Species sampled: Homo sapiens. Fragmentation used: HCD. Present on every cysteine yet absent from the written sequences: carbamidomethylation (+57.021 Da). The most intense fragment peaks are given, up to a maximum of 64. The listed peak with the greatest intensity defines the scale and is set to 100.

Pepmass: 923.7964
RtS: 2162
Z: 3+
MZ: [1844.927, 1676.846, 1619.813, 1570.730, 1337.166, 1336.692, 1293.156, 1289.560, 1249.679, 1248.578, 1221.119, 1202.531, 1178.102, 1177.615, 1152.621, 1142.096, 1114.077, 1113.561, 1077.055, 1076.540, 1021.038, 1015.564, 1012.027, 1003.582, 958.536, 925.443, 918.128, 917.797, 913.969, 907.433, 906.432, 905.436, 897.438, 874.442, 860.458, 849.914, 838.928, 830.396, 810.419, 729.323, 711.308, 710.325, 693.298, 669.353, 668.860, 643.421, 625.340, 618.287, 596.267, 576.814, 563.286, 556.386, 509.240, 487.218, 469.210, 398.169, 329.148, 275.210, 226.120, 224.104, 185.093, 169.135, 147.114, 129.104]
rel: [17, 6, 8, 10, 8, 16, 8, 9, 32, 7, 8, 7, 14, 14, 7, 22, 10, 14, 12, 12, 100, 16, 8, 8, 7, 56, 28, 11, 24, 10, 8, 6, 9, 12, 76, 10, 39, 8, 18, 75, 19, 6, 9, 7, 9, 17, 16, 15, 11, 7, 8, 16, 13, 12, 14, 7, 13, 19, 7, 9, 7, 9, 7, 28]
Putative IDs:
1. PSGSSAGGQPVPAGPGESPHGWESPALKK, confident
Elemental formula: C121H185N35O40
Monoisotopic mass: 2768.3518 Da
Mass error: +5.6 ppm
Explained intensity: 76%
Protein: Astacin-like metalloendopeptidase (ASTL, Q6HA08)
Residues: 325-353
Precursor neutral mass: 2768.367 Da
Order taken from the database: P1-S2, G3-S4, G8-Q9, P10-V11, P15-E17, W22-E23, P25-L27
What each peak is: {"129.10": "y1-H2O", "147.11": "y1", "185.09": "b2", "224.10": "b3-H2O", "226.12": "QP internal", "275.21": "y2", "329.15": "b4", "398.17": "b5-H2O", "469.21": "b6-H2O", "487.22": "b6", "509.24": "PAGPGE internal", "556.39": "y5", "576.81": "y10^2+", "625.34": "y11^2+", "643.42": "y6", "668.86": "y12^2+", "711.31": "b9-H2O", "729.32": "b9", "810.42": "y15^2+", "838.93": "y16^2+", "874.44": "y17^2+", "906.43": "b21^2+", "907.43": "b11-H2O", "913.97": "y18-H2O^2+", "917.80": "precursor-H2O^3+", "918.13": "precursor-NH3^3+", "925.44": "b11", "958.54": "y8", "1012.03": "y20-H2O^2+", "1015.56": "y9", "1021.04": "y20^2+", "1076.54": "y21-NH3^2+", "1113.56": "y22^2+", "1142.10": "y23^2+", "1152.62": "y10", "1177.62": "y24^2+", "1221.12": "y25^2+", "1249.68": "y11", "1293.16": "y27^2+", "1336.69": "y12", "1619.81": "y15", "1676.85": "y16", "1844.93": "y18"}